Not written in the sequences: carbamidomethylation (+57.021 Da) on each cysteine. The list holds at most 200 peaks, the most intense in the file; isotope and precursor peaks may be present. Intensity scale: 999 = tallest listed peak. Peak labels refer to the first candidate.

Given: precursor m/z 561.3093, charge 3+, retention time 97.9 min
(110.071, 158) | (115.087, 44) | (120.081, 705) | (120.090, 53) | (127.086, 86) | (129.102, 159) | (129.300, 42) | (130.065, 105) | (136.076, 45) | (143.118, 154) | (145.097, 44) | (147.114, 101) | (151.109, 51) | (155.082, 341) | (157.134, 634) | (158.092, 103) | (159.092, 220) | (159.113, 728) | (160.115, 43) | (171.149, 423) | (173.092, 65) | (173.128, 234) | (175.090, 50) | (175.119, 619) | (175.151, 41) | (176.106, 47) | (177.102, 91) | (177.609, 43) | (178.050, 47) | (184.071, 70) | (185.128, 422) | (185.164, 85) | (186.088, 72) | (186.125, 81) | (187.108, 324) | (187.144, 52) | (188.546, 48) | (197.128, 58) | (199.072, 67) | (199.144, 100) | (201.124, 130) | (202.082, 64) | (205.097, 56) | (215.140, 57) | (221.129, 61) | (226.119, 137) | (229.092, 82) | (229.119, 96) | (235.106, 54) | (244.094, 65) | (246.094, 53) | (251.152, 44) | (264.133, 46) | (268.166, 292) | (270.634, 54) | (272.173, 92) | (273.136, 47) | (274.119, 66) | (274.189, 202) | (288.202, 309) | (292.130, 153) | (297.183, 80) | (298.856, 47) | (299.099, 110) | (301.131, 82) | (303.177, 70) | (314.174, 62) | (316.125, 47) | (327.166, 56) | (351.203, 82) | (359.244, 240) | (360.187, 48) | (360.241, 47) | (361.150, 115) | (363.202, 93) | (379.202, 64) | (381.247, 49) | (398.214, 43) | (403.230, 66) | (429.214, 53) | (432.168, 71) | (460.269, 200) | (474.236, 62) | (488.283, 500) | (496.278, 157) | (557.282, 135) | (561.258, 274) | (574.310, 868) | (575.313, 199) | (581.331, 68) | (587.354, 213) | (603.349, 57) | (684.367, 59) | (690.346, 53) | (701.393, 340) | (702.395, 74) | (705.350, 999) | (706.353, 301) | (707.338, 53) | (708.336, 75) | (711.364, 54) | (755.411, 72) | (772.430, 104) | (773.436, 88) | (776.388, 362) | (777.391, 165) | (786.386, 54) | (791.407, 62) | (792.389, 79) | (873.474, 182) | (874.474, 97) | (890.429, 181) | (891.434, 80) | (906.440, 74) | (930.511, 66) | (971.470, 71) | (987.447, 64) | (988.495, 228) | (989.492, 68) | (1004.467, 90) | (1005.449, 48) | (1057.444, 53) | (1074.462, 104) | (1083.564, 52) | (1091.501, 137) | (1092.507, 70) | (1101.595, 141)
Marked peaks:
y1	175.119
y2	288.202
y3	359.244
y4	488.283
y5	587.354
y6	701.393
y6++	351.203
y7	772.430
y8	873.474
y9	988.495
y10	1101.595
b2	185.128
b3	314.174
b6	581.331
y1-NH3	158.092
y6-NH3	684.367
y7-NH3	755.411
y9-NH3	971.470
y10-H2O	1083.564
a2	157.134
int(PGI)	268.166
int(PGIL)	381.247
int(PGILD)	496.278
y6 iso1	702.395
y7 iso1	773.436
y8 iso1	874.474
y9 iso1	989.492
Match: ALEPGILDTANVEALR (99%)
Modified residues: none
Chemical formula: C73H124N20O25
Monoisotopic mass: 1680.9046 Da
Explained intensity: 29%
Bond coverage: 12 of 15
Species: Homo sapiens
Cleavage: one end was not made by the enzyme

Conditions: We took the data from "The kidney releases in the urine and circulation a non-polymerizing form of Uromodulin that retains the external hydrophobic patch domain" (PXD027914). The sample was sourced from Homo sapiens. Recorded for this sample: material: urine; method: Orbitrap Exploris 480, FAIMS 3 compensation voltages, 180 min gradient. For digestion, trypsin was used. Fragmentation type: HCD.